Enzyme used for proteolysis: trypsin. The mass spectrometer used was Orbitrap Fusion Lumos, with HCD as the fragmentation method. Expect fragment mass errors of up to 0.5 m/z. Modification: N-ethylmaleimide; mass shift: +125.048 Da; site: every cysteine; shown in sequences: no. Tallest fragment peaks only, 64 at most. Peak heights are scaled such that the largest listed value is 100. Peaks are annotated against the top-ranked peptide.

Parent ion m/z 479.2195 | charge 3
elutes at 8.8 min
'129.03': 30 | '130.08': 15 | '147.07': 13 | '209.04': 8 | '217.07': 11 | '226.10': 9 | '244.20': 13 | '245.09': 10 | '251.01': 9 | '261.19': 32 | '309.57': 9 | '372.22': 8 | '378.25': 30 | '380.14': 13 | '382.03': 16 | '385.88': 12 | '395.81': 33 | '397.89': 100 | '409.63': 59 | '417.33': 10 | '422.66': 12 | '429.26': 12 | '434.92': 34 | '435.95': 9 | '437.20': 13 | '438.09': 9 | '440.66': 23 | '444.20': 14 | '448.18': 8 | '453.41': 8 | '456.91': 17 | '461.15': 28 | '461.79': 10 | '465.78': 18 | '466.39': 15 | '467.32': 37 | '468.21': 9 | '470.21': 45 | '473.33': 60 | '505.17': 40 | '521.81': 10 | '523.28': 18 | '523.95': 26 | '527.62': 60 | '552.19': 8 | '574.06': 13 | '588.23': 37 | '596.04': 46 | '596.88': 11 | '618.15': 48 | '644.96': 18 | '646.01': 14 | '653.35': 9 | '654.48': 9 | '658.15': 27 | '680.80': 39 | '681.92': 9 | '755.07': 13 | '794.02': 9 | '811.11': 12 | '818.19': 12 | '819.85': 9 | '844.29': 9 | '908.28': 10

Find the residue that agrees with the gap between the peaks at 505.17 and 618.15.
The difference is 112.98, which corresponds to leucine or isoleucine (L/I), residue mass 113.08.

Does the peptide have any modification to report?
No, nothing to report.

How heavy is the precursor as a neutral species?
1434.637 Da, found by subtracting 1.00728 from the m/z and multiplying the difference by 3.

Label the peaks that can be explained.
{"129.03": "y1-H2O", "147.07": "y1", "217.07": "a2", "261.19": "y2", "372.22": "y3-H2O", "378.25": "y6 2+", "382.03": "b3", "397.89": "y10 3+", "409.63": "b7 2+", "466.39": "b8 2+", "473.33": "precursor-H2O 3+", "505.17": "y4", "523.95": "b9 2+", "527.62": "y9 2+", "552.19": "b5", "588.23": "b10 2+", "596.04": "y10 2+", "618.15": "y5", "818.19": "b7"}

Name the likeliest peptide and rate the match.
DEHGIEHIDENK
Reliability: 99%

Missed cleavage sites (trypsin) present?
No.

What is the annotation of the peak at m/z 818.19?
m/z 818.19 corresponds to b7, i.e. the first 7 residues (DEHGIEH), charge 1+.

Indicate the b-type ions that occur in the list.
b3, b5, b7, b8, b9 and b10.